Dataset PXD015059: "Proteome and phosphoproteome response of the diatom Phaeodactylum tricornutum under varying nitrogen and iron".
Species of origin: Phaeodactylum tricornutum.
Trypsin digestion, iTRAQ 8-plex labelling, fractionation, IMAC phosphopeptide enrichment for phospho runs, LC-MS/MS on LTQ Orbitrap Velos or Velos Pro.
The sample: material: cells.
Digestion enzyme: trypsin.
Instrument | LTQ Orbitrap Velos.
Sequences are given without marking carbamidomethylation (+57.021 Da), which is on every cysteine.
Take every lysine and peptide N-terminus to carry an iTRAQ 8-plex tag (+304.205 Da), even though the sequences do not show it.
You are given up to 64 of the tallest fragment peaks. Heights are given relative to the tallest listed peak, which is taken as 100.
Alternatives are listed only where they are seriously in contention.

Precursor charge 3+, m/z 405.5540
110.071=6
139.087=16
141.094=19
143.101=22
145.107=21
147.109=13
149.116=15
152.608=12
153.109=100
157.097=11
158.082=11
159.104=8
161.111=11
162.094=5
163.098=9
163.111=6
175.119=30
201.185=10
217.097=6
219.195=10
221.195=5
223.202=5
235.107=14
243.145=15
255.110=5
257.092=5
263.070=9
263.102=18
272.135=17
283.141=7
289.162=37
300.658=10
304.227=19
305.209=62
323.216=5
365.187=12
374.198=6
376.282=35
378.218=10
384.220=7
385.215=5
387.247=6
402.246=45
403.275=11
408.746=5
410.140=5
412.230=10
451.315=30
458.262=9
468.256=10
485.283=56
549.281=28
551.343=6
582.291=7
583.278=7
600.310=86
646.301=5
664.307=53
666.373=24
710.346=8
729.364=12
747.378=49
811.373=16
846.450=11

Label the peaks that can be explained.
y1 +R: 175.119
y2 +N: 289.162
y3 +I: 402.246
y4 +M(+15.99): 549.281
y5 +D: 664.307
y6 +F: 811.373
b2 +VF: 551.343
b3 +D: 666.373
y2-NH3: 272.135
y3-NH3: 385.215
y4-CH4SO: 485.283
y5-CH4SO: 600.310
y5-H2O: 646.301
y6-CH4SO: 747.378
a1: 376.282
p-CH4SO+++: 384.220
int FDM(+15.99): 410.140

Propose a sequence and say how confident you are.
VFDM(+15.99)INR
Reliability: secure, 99%